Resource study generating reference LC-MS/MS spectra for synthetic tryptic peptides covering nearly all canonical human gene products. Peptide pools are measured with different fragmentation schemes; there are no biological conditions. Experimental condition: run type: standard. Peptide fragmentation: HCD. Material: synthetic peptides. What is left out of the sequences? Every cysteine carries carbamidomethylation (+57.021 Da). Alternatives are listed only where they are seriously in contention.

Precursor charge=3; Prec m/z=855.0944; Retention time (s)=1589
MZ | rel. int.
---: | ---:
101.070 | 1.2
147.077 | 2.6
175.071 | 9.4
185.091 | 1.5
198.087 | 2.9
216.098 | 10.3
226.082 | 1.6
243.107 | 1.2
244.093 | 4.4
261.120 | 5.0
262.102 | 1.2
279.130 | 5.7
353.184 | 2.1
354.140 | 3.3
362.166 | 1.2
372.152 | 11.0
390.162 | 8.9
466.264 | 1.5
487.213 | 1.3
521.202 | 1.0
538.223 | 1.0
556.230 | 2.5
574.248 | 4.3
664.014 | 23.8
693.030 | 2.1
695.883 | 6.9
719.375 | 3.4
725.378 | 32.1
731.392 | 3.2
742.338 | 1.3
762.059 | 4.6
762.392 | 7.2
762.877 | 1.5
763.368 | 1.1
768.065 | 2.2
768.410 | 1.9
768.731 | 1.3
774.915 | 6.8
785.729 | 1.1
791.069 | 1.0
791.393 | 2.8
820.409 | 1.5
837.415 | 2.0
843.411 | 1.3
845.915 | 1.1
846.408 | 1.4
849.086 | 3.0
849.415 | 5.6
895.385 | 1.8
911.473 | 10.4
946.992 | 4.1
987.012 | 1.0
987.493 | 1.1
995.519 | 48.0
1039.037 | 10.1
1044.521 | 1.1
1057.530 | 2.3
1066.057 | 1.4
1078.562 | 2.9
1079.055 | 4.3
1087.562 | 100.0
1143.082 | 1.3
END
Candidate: SSSQPSPAICSAPATLTPRSPHASR [90%]
Modifications: only the fixed ones | Mass error: +0.2 ppm | Backbone bonds with an ion: 9 of 24 | Measured neutral mass: 2562.261 Da | Stretches of unproven order: I9-C10, S11-A12, P13-R25
Peak identities: 695.883: y13 2+, 774.915: y15 2+, 911.473: y17 2+, 946.992: y18 2+, 995.519: y19 2+, 1039.037: y20 2+, 1087.562: y21 2+, 768.065: y22 3+, 175.071: b2, 262.102: b3, 390.162: b4, 487.213: b5, 574.248: b6, 742.338: b8, 987.012: y19-NH3 2+, 1078.562: y21-H2O 2+, 1079.055: y21-NH3 2+, 1143.082: y22-NH3 2+, 244.093: b3-H2O, 372.152: b4-H2O, 837.415: b9-H2O, 147.077: a2, 362.166: a4, 849.086: p-H2O 3+, 849.415: p-NH3 3+, 185.091: internal PS, 198.087: internal SQ-H2O, 216.098: internal SQ, 353.184: internal PSPA, 466.264: internal PSPAI, 101.070: imm. Q